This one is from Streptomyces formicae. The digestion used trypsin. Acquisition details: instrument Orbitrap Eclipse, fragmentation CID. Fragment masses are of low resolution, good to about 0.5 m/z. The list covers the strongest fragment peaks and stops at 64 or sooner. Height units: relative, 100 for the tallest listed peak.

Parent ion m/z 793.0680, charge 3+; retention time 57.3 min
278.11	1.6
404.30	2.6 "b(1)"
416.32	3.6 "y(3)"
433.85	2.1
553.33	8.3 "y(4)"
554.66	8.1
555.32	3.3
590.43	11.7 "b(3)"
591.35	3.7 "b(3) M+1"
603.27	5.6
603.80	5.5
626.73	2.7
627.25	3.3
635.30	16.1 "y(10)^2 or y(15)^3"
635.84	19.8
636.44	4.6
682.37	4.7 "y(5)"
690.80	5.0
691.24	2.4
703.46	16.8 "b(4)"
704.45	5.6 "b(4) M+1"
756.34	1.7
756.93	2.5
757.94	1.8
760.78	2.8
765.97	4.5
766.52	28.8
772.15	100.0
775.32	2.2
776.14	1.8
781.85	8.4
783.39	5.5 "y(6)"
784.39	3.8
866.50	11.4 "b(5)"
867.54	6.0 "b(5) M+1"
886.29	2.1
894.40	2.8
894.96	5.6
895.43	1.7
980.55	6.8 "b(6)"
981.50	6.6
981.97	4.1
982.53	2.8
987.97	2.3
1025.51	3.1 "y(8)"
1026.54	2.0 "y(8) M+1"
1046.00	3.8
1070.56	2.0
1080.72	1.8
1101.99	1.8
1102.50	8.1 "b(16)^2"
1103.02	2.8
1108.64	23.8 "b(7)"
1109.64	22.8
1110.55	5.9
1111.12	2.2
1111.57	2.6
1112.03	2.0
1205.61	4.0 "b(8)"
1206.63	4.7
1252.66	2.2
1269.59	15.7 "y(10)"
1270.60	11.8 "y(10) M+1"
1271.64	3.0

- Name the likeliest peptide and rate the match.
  {"(tmtpro)-VADLYNQPM(ox)NQTEHQLR": "confident, 99%"}

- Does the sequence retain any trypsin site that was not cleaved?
  None.

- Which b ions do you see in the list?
  b1, b3, b4, b5, b6, b7, b8 and b16.

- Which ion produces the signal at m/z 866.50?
  That peak, m/z 866.50, is b(5): the first 5 residues (VADLY), charge 1+.